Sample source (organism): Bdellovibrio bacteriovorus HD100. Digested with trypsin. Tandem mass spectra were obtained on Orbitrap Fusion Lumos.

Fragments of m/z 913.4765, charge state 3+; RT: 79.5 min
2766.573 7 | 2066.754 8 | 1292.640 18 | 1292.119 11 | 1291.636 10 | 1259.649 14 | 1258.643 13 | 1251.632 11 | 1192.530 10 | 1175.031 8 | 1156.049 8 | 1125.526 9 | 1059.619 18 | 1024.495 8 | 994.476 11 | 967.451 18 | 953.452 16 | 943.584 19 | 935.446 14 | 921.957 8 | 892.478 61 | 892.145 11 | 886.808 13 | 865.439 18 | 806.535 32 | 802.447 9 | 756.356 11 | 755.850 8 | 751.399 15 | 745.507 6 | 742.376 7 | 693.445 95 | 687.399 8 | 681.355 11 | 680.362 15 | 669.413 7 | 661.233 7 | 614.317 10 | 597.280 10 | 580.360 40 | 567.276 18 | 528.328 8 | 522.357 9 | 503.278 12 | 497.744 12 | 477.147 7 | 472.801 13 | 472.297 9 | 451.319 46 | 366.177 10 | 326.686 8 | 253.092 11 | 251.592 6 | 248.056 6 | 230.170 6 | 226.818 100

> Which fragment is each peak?
451.319 -> y1, 580.360 -> y2, 693.445 -> y3, 806.535 -> y4, 943.584 -> y5, 472.297 -> y5^2, 567.276 -> b2, 680.362 -> b3, 751.399 -> b4, 865.439 -> b5, 994.476 -> b6, 503.278 -> b2-CH4SO, 687.399 -> b4-CH4SO, 1192.530 -> b8-H2O, 892.145 -> precursor-CH4SO^3, 366.177 -> int. DHI

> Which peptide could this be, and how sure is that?
[TMTpro]-M[Oxidation]DIANEESVNSAVDHILEK[TMTpro], confident

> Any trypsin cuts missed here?
There are none.

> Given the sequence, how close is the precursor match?
Expected m/z 913.4769; deviation -0.5 ppm.